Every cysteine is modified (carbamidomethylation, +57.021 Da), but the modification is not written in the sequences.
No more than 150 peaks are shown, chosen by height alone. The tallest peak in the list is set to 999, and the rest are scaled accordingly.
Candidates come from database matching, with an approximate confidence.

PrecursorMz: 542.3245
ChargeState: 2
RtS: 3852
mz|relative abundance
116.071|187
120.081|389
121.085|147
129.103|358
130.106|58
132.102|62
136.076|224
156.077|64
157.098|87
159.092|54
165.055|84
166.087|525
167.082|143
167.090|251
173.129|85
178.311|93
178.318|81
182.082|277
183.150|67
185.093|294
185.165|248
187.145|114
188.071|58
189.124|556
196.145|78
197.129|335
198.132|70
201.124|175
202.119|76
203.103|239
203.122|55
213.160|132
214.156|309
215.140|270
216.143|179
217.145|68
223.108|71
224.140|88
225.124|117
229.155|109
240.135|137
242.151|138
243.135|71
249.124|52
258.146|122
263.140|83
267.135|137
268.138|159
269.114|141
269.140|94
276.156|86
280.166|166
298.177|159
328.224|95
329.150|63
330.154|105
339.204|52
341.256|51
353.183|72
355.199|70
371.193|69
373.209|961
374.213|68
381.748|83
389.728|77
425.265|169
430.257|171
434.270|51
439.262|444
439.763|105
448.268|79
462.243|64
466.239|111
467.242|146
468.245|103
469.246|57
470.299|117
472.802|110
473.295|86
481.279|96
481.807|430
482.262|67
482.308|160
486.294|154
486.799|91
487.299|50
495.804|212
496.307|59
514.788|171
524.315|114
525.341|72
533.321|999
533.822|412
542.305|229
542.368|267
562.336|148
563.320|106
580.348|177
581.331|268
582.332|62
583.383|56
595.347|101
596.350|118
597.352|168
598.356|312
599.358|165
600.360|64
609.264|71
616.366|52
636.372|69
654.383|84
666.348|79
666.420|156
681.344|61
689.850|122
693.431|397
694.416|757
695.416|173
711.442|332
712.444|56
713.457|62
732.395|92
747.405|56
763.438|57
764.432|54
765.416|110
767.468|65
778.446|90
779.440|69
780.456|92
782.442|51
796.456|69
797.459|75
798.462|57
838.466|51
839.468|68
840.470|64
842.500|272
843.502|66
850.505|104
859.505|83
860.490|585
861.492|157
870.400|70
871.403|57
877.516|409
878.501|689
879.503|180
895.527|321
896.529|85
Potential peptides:
- QLEKVLPSLG (almost certain, 99%)
Modified residues: none; Monoisotopic mass: 1082.6336 Da; Error: +0.8 ppm; Matched intensity: 51%; Bond coverage: 6 of 9; Observed mass: 1082.634 Da; Cleavage: one end was not made by the enzyme; Order not shown by the fragments: Q1-L2, K4-V5, L9-G10
Ions assigned:
- prec-H2O(2+), 533.321
- y4, 373.209
- b6-NH3, 694.416
- b8-NH3, 878.501
- y2, 189.124
- b8-H2O(2+), 439.262
- prec-H2O(2+) isotope, 533.822
- b8-H2O, 877.516
- b6-H2O, 693.431
- b6, 711.442
- b8, 895.527
- b5, 598.356
- a2, 214.156
- PS internal, 185.093
- y8, 842.500
- LE-CO internal, 215.140
- b5-NH3, 581.331
- VL-CO internal, 185.165
- b9-H2O(2+), 495.804
- b8-NH3 isotope, 879.503
- b5-H2O, 580.348
- SL internal, 201.124
- b6-NH3 isotope, 695.416
- LPS-H2O internal, 280.166
- b5 isotope, 599.358
- LPS internal, 298.177
- y5, 486.294
- PS-H2O internal, 167.082
- b2, 242.151
- VL internal, 213.160
- y3-H2O, 258.146
- b2-NH3, 225.124
- LEKV internal, 470.299
- b8-H2O(2+) isotope, 439.763
- b4-H2O, 481.279
- b2-H2O, 224.140
- PS-CO internal, 157.098
- y3, 276.156
- SL-CO internal, 173.129
- b8 isotope, 896.529
- b8(2+), 448.268
- b3-H2O, 353.183
- LE internal, 243.135
- y4-H2O, 355.199
- b3, 371.193
- y4 isotope, 374.213
- b4-NH3, 482.262
- y8 isotope, 843.502
- b5 2nd isotope, 600.360
- y7, 713.457
- b5-NH3 isotope, 582.332
- b9-H2O(2+) isotope, 496.307
- b6 isotope, 712.444
- KVL internal, 341.256
- y5 isotope, 487.299

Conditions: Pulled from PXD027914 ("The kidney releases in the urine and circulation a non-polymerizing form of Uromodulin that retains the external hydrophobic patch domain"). Organism(s): Homo sapiens. The sample: method: Orbitrap Fusion Lumos, chymotrypsin digest, EThcD. The digestion used chymotrypsin. Dissociation method: HCD.